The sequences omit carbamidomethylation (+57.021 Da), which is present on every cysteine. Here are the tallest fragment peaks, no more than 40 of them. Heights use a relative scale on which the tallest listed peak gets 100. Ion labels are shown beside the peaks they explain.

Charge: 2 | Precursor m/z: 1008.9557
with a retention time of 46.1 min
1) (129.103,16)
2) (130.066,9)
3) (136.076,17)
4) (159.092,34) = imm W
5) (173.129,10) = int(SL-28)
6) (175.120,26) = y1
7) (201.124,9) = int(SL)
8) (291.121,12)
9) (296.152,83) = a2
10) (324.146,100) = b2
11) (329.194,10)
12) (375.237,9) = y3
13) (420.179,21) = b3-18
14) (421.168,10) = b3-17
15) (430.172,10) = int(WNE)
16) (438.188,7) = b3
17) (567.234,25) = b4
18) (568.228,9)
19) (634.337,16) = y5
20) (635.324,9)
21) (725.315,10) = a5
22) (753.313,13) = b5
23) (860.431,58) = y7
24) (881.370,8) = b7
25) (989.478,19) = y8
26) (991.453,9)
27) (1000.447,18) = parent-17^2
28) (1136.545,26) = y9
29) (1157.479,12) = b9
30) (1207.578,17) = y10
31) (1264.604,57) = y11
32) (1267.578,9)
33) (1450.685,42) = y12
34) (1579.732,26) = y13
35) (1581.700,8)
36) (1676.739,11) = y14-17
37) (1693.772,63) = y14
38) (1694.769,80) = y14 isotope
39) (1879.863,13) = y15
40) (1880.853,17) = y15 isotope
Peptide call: HWNEWGAFQ[Deamidated]PQ[Deamidated]MQSLR (prob. 0.75); or HWNEWGAFQ[Deamidated]PQMQ[Deamidated]SLR (prob. 0.20)
Same sequence; the site is what is uncertain.
Protein's organism: Homo sapiens
Measured neutral mass: 2015.897 Da

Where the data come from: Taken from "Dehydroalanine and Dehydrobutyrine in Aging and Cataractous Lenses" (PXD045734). This sample is of Homo sapiens origin. Experimental condition: material: lens fiber cells; extract: urea-insoluble fraction; lens region: inner nucleus. Enzyme: trypsin. The fragmentation method was HCD, and the measurements were made on Q Exactive.